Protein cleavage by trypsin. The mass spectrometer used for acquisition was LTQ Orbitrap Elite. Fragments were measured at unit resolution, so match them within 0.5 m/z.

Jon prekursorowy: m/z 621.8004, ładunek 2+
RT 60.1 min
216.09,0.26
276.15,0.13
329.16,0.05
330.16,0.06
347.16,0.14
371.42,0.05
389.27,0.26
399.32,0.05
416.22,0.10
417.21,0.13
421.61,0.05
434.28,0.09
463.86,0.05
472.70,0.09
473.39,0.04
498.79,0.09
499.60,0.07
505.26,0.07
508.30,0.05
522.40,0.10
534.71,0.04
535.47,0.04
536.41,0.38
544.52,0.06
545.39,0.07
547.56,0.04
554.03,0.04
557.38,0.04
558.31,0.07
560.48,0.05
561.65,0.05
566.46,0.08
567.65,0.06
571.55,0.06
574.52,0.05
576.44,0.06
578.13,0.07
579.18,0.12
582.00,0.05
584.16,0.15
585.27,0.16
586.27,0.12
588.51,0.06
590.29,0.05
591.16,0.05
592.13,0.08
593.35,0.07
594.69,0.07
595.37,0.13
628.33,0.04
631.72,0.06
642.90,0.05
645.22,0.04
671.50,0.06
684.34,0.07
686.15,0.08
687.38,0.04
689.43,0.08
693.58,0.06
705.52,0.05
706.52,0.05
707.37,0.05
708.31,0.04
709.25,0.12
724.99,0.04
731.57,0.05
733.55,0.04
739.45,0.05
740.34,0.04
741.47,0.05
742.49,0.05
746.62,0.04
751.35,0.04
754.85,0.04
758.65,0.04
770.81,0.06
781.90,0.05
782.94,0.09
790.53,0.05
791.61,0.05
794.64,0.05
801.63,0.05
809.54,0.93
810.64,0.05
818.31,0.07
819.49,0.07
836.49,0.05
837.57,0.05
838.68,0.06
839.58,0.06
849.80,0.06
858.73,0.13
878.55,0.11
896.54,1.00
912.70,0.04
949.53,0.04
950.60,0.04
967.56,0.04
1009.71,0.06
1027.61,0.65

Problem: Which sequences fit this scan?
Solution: TNMSWSFLTR, 0.99

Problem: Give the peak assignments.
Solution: 216.09 -> b2 | 276.15 -> y2 | 329.16 -> b3-H2O | 330.16 -> b3-NH3 | 347.16 -> b3 | 389.27 -> y3 | 416.22 -> b4-H2O | 417.21 -> b4-NH3 | 434.28 -> b4 | 536.41 -> y4 | 689.43 -> b6-H2O | 707.37 -> b6 | 809.54 -> y6 | 810.64 -> y6 M+1 | 836.49 -> b7-H2O | 878.55 -> y7-H2O | 896.54 -> y7 | 949.53 -> b8-H2O | 967.56 -> b8 | 1027.61 -> y8

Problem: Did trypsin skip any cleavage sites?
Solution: Zero.